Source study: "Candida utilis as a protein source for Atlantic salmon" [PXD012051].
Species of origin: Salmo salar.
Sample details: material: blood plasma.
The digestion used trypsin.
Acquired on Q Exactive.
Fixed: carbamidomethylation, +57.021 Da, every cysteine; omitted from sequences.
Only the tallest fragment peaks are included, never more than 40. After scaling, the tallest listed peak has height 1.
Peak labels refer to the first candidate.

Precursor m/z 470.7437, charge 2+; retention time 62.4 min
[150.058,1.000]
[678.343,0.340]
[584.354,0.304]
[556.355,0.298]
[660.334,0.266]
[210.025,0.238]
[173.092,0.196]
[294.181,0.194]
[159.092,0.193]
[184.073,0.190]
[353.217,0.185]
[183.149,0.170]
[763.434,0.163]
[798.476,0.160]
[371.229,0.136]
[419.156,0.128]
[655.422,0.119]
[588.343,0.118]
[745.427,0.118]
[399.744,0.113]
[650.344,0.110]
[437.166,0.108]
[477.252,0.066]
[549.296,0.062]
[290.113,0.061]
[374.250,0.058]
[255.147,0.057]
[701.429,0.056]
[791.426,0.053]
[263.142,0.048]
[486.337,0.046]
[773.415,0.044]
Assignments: y1+ 150.058, b6+ 678.343, b6-H2O+ 660.334, b3-H2O+ 353.217, a7+ 763.434, b3+ 371.229, internal EYGS 437.166, b7+ 791.426, y2+ 263.142, b7-H2O+ 773.415
Call: KLEYGSIM (50%)